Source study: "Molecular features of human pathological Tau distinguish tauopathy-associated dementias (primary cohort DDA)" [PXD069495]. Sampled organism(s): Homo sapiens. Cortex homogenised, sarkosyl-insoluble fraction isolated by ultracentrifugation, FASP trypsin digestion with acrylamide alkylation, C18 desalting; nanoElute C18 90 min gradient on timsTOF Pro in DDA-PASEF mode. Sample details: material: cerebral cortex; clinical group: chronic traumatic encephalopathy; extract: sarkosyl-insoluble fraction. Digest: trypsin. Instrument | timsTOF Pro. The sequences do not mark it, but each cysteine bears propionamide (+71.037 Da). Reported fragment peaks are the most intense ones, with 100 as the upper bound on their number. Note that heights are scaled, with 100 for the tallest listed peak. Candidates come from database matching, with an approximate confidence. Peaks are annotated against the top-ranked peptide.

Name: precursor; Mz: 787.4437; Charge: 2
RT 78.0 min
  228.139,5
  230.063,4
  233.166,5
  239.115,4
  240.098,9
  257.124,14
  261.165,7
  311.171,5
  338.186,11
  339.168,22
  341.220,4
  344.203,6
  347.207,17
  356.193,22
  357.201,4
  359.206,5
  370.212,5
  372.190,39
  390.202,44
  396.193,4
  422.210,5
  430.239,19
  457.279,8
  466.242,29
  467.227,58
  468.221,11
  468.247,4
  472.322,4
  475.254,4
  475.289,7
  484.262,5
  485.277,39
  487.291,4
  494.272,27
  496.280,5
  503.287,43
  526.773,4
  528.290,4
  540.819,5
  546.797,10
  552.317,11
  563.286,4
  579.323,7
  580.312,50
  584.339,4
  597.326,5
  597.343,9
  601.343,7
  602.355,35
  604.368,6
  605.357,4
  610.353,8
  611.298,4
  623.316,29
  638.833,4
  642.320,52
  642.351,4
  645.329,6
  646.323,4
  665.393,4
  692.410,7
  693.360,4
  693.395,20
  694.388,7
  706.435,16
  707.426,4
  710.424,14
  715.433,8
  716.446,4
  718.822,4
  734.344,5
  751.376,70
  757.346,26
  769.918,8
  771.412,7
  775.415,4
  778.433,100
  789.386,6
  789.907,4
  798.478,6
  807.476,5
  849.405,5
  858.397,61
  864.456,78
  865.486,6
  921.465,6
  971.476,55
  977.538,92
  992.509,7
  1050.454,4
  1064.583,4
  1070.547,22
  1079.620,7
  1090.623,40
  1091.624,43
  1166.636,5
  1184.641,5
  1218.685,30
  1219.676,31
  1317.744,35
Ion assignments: 347.207 is y3, 494.272 is y4, 623.316 is y5, 751.376 is y6, 864.456 is y7, 977.538 is y8, 1090.623 is y9, 1218.685 is y10, 1317.744 is y11, 257.124 is b2, 356.193 is b3, 597.343 is b5, 710.424 is b6, 734.344 is y6-NH3, 601.343 is y10-NH3++, 239.115 is b2-H2O, 240.098 is b2-NH3, 338.186 is b3-H2O, 339.168 is b3-NH3, 466.242 is b4-H2O, 467.227 is b4-NH3, 579.323 is b5-H2O, 580.312 is b5-NH3, 692.410 is b6-H2O, 693.395 is b6-NH3, 778.433 is parent-H2O++, 341.220 is VQI internal, 1091.624 is y9 13C
Match: QQVQILLQEFATR
Match confidence: 0.99
Mods: none
Molecular formula: C70H116N20O21
Mass error: +6.6 ppm
Cleavages seen: 9 of 12
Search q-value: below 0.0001
Protein: Dystonin (DST, Q03001)
Residues the ladder does not order: A11-R13